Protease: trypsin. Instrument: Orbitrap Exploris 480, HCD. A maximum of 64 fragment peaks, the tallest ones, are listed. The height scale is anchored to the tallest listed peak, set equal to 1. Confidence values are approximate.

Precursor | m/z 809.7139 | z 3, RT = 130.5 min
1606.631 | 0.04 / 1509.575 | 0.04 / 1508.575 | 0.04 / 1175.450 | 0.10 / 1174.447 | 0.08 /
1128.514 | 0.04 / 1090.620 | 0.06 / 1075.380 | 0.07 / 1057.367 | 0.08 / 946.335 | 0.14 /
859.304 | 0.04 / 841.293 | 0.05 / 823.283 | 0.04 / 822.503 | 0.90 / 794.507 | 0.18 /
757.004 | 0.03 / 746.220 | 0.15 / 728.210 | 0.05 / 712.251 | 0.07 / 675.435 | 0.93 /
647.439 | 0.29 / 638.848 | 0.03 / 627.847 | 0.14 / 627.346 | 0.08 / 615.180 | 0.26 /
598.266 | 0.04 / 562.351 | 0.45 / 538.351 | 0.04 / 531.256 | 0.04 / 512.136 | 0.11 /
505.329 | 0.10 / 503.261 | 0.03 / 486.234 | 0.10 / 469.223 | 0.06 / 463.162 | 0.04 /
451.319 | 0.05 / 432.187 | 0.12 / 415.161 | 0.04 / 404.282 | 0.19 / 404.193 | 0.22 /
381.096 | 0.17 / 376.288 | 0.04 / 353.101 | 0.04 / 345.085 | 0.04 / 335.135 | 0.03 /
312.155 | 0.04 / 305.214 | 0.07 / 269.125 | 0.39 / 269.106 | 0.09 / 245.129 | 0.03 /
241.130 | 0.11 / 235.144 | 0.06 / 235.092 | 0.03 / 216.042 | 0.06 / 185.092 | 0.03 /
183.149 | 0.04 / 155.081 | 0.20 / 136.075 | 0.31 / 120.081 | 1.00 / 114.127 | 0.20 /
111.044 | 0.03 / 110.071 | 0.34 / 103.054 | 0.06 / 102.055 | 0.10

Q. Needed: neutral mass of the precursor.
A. 2426.120 Da, the result of (m/z minus 1.00728) times 3.

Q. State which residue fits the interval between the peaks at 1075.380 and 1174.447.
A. Peak-to-peak difference 99.067; matches valine (V), residue mass 99.068.

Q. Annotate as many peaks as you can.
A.
mz,ion
102.06,imm. E
110.07,imm. H
120.08,imm. F
136.08,imm. Y
155.08,int PG
216.04,imm. Y(ph)
235.09,y2
245.13,int FP
269.11,int MH
269.13,int PGN
305.21,intact tag
335.14,int GNY
345.09,int Y[+79.9663]T
353.10,int HY[+79.9663]-CO
376.29,a1
381.10,int HY[+79.9663]
404.28,b1
432.19,int PGNY
469.22,int SIMH
505.33,b2
512.14,int MHY[+79.9663]
531.26,int PGNYV
562.35,b3
615.18,y4
647.44,a4
675.44,b4
728.21,y5-H2O
746.22,y5
794.51,a5
822.50,b5
841.29,y6-H2O
859.30,y6
946.34,y7
1057.37,y8-H2O
1075.38,y8
1090.62,b8
1174.45,y9
1175.45,y9 M+1
1508.58,y12
1509.58,y12 M+1

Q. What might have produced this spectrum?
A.
1. [+304.2071]-VTGLFPGNYVESIMHY[+79.9663]TD | 99%

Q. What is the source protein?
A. Abl interactor 1 (ABI1, Q8IZP0), residues 491 to 508.

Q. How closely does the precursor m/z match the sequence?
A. Taking 809.7136 as the calculated m/z, the error equals +0.4 ppm.

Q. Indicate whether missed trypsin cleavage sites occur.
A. None.

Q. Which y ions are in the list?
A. y2, y4, y5, y6, y7, y8, y9 and y12.